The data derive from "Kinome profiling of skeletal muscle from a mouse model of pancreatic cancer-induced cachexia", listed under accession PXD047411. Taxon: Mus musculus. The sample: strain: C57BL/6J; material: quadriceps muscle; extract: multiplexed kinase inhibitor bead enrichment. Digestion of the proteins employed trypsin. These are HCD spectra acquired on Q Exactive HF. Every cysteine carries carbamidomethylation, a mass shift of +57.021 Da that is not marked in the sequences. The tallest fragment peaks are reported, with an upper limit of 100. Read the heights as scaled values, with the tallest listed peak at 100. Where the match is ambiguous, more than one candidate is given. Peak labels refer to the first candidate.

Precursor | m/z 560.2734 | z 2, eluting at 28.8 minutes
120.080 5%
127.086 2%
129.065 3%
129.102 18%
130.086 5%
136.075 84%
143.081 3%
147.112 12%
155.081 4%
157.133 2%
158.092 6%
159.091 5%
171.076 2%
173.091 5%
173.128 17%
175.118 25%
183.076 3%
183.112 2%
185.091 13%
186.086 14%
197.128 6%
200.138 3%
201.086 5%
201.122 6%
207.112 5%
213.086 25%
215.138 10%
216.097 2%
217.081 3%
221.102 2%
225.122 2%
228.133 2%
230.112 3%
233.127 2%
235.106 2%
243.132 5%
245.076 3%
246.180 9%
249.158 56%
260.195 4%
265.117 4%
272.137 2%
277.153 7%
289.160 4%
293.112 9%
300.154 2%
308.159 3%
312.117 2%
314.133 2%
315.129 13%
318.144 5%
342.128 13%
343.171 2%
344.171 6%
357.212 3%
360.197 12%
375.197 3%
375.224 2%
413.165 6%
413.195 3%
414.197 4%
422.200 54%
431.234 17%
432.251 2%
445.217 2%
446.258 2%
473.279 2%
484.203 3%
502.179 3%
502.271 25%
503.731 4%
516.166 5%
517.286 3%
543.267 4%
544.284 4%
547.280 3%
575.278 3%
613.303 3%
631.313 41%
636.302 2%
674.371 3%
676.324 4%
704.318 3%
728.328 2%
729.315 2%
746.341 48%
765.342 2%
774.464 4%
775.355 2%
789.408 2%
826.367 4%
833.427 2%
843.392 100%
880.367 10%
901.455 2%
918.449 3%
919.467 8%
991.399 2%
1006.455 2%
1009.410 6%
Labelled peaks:
m/z 175.118: y1 +R
m/z 289.160: y2 +N
m/z 360.197: y3 +A
m/z 431.234: y4 +A
m/z 502.271: y5 +A
m/z 631.313: y6 +E
m/z 746.341: y7 +D
m/z 843.392: y8 +P
m/z 422.200: y8^2+
m/z 1006.455: y9 +Y
m/z 503.731: y9^2+
m/z 277.153: b2 +IY
m/z 158.092: y1-17
m/z 272.137: y2-17
m/z 343.171: y3-17
m/z 613.303: y6-18
m/z 728.328: y7-18
m/z 729.315: y7-17
m/z 826.367: y8-17
m/z 413.195: y8-18^2+
m/z 249.158: a2
m/z 143.081: int. AA
m/z 173.091: int. EA-28
m/z 183.076: int. EA-18
m/z 185.091: int. PD-28
m/z 186.086: int. AN
m/z 201.086: int. EA
m/z 213.086: int. PD
m/z 217.081: int. DE-28
m/z 245.076: int. DE
m/z 342.128: int. PDE
m/z 413.165: int. PDEA
m/z 484.203: int. PDEAA
m/z 136.075: Y immonium
First choice: IYPDEAAANR
Probability correct: 0.99
Next best: none
Chemical formula: C48H74N14O17
Calculated monoisotopic mass: 1118.5356 Da
Precursor mass error: -3.0 ppm
Matched intensity: 68%
From protein: AMP deaminase 1 (Ampd1, Q3V1D3)
Position in protein: 215-224
Precursor neutral mass: 1118.532 Da
Residues whose order the peaks leave open: none